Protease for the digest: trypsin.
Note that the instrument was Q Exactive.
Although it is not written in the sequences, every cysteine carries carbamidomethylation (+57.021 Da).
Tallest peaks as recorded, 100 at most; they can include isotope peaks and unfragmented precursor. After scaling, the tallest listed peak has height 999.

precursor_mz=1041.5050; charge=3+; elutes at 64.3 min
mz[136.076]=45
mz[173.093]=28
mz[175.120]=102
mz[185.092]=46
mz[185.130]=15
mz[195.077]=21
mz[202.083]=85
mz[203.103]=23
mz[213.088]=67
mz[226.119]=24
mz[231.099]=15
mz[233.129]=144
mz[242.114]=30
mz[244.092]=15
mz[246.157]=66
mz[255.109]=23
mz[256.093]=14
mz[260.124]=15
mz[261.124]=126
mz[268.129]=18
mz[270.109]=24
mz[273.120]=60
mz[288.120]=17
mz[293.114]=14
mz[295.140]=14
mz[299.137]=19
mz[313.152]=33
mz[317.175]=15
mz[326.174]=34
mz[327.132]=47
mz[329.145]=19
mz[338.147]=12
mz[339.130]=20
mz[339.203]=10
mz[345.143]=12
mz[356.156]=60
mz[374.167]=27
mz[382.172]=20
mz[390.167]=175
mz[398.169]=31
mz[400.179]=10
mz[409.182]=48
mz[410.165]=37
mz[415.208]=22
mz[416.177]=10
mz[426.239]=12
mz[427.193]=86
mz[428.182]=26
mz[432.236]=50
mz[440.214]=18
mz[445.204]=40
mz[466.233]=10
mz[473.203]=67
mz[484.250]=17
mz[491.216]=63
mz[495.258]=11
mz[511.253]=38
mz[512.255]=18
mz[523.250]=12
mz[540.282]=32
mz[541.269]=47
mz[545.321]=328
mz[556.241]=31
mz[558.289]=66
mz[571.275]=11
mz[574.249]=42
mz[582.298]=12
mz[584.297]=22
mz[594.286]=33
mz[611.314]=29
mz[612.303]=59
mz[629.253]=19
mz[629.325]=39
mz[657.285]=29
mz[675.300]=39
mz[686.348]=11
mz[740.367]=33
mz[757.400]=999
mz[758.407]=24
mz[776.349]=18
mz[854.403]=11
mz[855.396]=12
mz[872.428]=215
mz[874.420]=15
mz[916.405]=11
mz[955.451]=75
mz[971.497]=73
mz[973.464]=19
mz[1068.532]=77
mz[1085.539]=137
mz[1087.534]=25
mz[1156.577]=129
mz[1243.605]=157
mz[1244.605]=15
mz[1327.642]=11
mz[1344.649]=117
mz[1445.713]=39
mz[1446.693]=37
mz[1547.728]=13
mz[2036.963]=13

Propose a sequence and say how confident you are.
NSATALAGGETIPYETTTTSANVDPDLWAR
How sure: 99%

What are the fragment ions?
Y immonium at 136.076; int AT at 173.093; y(1) at 175.120; int DP-CO at 185.092; int AL at 185.130; b(2) at 202.083; int TT at 203.103; int DP at 213.088; int ET at 231.099; int PY-CO at 233.129; int SAT-H2O at 242.114; int GGE at 244.092; y(2) at 246.157; b(3)-H2O at 255.109; b(3)-NH3 at 256.093; int SAT at 260.124; int PY at 261.124; int GET-H2O at 270.109; b(3) at 273.120; int GET at 288.120; int YE at 293.114; int PDL at 326.174; int NVD at 329.145; int GGET at 345.143; b(4)-H2O at 356.156; b(4) at 374.167; int PYE at 390.167; y(3)-NH3 at 415.208; b(5)-H2O at 427.193; b(5)-NH3 at 428.182; y(3) at 432.236; b(5) at 445.204; int PYET at 491.216; int PDLW at 512.255; b(6)-H2O at 540.282; y(4) at 545.321; b(6) at 558.289; b(7)-H2O at 611.314; b(7)-NH3 at 612.303; b(7) at 629.325; b(8) at 686.348; y(6)-NH3 at 740.367; y(6) at 757.400; y(6) M+1 at 758.407; b(10)-H2O at 854.403; b(11)-H2O at 955.451; y(8) at 971.497; b(11) at 973.464; b(12)-H2O at 1068.532; y(9) at 1085.539; y(10) at 1156.577; y(11) at 1243.605; y(11) M+1 at 1244.605; y(12)-NH3 at 1327.642; y(12) at 1344.649; y(13) at 1445.713; y(18) at 2036.963

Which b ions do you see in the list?
b2, b3, b4, b5, b6, b7, b8 and b11.

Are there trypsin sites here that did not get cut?
Zero.

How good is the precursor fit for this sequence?
The m/z calculates to 1041.5019, so the error is +2.9 ppm.

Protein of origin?
SPOR domain-containing protein (HMPREF9195_00887, A0AA87NMP4, Treponema medium), residues 33 to 62.